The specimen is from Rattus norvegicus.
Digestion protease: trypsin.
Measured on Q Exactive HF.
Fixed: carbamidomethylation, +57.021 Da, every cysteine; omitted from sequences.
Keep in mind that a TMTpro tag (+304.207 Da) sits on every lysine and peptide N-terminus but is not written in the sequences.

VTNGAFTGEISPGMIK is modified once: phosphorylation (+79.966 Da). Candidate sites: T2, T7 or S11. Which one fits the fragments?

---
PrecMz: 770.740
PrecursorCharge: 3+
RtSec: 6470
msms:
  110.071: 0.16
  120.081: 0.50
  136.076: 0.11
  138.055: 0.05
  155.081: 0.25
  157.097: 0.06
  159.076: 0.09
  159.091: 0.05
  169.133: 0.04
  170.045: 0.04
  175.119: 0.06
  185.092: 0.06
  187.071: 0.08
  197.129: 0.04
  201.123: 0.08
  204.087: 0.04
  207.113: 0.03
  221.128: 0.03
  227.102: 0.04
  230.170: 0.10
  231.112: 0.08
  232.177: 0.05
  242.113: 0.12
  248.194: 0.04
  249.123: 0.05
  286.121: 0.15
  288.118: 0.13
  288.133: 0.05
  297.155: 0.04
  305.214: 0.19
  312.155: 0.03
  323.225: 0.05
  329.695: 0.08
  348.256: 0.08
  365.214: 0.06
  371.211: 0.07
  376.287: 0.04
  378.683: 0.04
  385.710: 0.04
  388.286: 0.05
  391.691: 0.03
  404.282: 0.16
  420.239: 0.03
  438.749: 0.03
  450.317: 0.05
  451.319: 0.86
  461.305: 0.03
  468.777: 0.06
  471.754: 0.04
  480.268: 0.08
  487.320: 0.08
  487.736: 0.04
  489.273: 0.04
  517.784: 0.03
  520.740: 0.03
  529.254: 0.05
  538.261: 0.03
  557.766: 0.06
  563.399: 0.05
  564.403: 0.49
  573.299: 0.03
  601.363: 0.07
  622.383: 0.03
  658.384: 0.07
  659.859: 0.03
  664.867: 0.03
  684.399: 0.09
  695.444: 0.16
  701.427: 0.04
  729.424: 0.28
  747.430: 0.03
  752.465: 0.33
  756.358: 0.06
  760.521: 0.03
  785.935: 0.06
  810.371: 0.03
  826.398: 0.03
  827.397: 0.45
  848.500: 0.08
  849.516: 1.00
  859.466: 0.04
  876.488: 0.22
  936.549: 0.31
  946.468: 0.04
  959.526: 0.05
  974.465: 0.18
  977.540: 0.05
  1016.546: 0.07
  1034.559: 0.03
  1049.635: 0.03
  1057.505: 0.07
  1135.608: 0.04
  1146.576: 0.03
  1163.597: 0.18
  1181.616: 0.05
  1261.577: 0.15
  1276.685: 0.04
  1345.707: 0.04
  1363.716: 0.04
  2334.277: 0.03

The modified site is T2, giving VT(ph)NGAFTGEISPGMIK. Localization to T2 is in line with b4 at 756.358, b5 at 827.397 and b6 at 974.465; localization to T7 is not. Supporting ion data: b5 at 827.397, y6 at 936.549 and b6 at 974.465. Fit: T2, not S11.

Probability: 0.99
Peaks accounted for: [(120.081, "Imm-F"), (155.081, "PG internal"), (157.097, "SP-CO internal"), (159.076, "TG internal"), (185.092, "SP internal"), (187.071, "GE internal"), (201.123, "IS internal"), (221.128, "FT-CO internal"), (231.112, "FT-H2O internal"), (242.113, "SPG internal"), (249.123, "FT internal"), (286.121, "PGM internal"), (288.118, "TGE internal"), (305.214, "cleaved tag"), (376.287, "a1"), (404.282, "b1"), (451.319, "y1"), (468.777, "y6²⁺"), (487.320, "b2-H3PO4"), (564.403, "y2"), (601.363, "b3-H3PO4"), (658.384, "b4-H3PO4"), (695.444, "y3"), (729.424, "b5-H3PO4"), (752.465, "y4"), (756.358, "b4"), (810.371, "b5-NH3"), (827.397, "b5"), (849.516, "y5"), (876.488, "b6-H3PO4"), (936.549, "y6"), (946.468, "a6"), (974.465, "b6"), (977.540, "b7-H3PO4"), (1034.559, "b8-H3PO4"), (1049.635, "y7"), (1057.505, "b7-H2O"), (1163.597, "b9-H3PO4"), (1261.577, "b9"), (1276.685, "b10-H3PO4"), (1363.716, "b11-H3PO4")]